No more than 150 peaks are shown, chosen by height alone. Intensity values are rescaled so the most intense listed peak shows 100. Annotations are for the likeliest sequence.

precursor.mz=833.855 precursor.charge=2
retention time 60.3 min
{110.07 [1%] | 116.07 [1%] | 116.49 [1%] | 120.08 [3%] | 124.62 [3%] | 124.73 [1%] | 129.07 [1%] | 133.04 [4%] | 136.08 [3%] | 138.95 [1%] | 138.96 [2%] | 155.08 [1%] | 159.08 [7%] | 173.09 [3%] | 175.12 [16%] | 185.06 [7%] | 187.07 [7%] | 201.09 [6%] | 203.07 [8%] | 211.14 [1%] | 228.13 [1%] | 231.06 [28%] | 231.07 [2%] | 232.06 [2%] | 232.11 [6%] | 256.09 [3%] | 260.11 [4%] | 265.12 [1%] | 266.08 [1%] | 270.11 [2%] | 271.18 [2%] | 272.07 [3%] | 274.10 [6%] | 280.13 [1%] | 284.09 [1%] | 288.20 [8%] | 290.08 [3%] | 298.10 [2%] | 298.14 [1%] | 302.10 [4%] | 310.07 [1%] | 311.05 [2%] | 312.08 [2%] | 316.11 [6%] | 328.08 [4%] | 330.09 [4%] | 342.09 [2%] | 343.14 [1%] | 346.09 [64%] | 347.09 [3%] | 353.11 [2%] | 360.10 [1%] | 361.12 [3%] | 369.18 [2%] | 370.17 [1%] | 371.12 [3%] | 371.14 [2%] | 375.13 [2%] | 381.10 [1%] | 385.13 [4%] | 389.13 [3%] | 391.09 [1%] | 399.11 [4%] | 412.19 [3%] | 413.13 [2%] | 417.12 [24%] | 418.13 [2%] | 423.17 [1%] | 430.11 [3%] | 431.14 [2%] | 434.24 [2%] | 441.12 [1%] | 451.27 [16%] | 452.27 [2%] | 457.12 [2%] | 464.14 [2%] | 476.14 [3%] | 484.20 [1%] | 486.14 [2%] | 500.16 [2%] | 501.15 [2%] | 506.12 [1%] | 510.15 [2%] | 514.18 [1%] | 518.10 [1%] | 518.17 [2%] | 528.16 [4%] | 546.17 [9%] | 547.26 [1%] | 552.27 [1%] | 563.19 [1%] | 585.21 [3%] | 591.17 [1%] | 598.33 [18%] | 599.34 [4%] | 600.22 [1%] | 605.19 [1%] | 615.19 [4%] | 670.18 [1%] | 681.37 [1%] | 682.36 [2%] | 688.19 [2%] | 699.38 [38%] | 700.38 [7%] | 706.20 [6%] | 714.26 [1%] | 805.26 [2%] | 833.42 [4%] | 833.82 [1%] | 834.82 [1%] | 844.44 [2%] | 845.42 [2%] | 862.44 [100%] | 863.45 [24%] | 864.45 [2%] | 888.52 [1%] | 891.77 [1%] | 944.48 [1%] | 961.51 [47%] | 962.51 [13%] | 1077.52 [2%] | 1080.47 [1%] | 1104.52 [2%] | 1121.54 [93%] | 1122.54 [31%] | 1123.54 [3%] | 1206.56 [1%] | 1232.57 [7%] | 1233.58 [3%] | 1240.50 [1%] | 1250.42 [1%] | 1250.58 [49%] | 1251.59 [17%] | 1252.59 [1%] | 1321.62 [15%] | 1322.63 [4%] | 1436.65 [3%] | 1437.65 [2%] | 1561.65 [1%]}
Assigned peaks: y1 +R (175.12), y2 +L (288.20), y3 +Y (451.27), y4 +F (598.33), y5 +T (699.38), y6 +Y (862.44), y7 +V (961.51), y8 +C(cam) (1121.54), y9 +E (1250.58), y10 +A (1321.62), y11 +D (1436.65), b2 +DD (231.06), b3 +D (346.09), b4 +A (417.12), b5 +E (546.17), b6 +C(cam) (706.20), b7 +V (805.26), y2-NH3 (271.18), y3-NH3 (434.24), y5-H2O (681.37), y5-NH3 (682.36), y6-H2O (844.44), y6-NH3 (845.42), y7-NH3 (944.48), y8-NH3 (1104.52), y8-H2O++ (552.27), y9-H2O (1232.57), b3-H2O (328.08), b4-H2O (399.11), b5-H2O (528.16), b6-H2O (688.19), a2 (203.07), a4 (389.13), a5 (518.17), int(DA-CO) (159.08), int(AE-CO) (173.09), int(DA) (187.07), int(AE) (201.09), int(C(cam)V-CO) (232.11), int(C(cam)V) (260.11), int(YT) (265.12), int(EC(cam)-H2O) (272.07), int(EC(cam)) (290.08), int(DAE-H2O) (298.10), int(DDA) (302.10), int(DAE) (316.11), int(AEC(cam)) (361.12), int(YTF) (412.19), int(C(cam)VY) (423.17), int(DDAE) (431.14), int(DAEC(cam)) (476.14), immonium F (120.08), immonium C(cam) (133.04), immonium Y (136.08), b2 isotope (232.06), b3 isotope (347.09), b4 isotope (418.13), y3 isotope (452.27), y4 isotope (599.34), y5 isotope (700.38), y6 isotope (863.45), y6 2nd isotope (864.45), y7 isotope (962.51), y8 isotope (1122.54), y8 2nd isotope (1123.54), y9-H2O isotope (1233.58), y9 isotope (1251.59), y9 2nd isotope (1252.59), y10 isotope (1322.63), y11 isotope (1437.65)
Peptide candidates:
1. DDDAEC(cam)VYTFYLR - 99%
PTMs: carbamidomethylation on C6; Chemical formula: C73H103N17O26S; Matched intensity: 86%; Bond coverage: 11 of 12; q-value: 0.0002; Cleavage: one end was not made by the enzyme

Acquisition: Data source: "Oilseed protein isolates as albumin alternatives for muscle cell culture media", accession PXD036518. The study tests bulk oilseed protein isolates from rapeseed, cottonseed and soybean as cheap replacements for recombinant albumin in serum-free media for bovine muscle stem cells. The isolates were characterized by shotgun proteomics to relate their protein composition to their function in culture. The peptides result from digestion with trypsin. Spectra from Orbitrap Exploris 480, fragmentation method HCD.